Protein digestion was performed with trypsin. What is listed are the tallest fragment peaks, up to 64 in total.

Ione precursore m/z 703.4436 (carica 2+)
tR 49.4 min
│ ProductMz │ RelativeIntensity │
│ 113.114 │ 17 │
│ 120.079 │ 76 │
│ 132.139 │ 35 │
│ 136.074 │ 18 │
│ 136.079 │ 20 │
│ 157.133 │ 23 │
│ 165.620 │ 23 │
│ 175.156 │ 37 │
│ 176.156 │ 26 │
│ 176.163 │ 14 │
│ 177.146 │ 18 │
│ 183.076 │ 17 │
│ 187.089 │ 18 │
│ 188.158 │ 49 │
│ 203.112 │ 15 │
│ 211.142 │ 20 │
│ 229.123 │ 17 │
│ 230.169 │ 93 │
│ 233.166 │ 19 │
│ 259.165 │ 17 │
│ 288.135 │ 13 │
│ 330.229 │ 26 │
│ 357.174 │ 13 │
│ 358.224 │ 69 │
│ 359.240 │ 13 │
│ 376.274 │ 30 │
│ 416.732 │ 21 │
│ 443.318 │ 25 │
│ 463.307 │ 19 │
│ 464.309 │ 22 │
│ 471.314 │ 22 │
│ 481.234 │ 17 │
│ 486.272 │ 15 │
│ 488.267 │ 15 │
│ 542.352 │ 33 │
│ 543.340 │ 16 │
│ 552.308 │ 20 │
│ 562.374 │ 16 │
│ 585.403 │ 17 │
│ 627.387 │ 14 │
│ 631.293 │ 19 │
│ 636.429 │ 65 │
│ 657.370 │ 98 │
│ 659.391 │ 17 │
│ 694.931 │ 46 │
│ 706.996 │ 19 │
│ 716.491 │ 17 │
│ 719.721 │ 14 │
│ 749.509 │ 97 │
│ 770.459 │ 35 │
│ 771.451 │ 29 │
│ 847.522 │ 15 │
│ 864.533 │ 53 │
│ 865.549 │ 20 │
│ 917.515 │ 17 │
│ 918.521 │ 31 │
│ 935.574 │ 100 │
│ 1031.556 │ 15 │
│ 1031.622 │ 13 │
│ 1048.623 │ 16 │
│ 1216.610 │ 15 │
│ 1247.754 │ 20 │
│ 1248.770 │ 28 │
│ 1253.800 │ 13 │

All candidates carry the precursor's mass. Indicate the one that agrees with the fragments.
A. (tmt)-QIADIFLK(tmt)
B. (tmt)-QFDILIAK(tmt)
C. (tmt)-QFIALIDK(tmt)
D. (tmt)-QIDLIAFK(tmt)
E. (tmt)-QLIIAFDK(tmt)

A

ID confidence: 0.99
Fragment matches:
- Imm-F, 120.079
- whole tag, 230.169
- a1, 330.229
- b1, 358.224
- y1, 376.274
- a2, 443.318
- b2, 471.314
- b3, 542.352
- y3, 636.429
- b4, 657.370
- precursor-NH3++, 694.931
- y4, 749.509
- b5, 770.459
- y5-NH3, 847.522
- y5, 864.533
- b6, 917.515
- y6, 935.574
- y7-NH3, 1031.622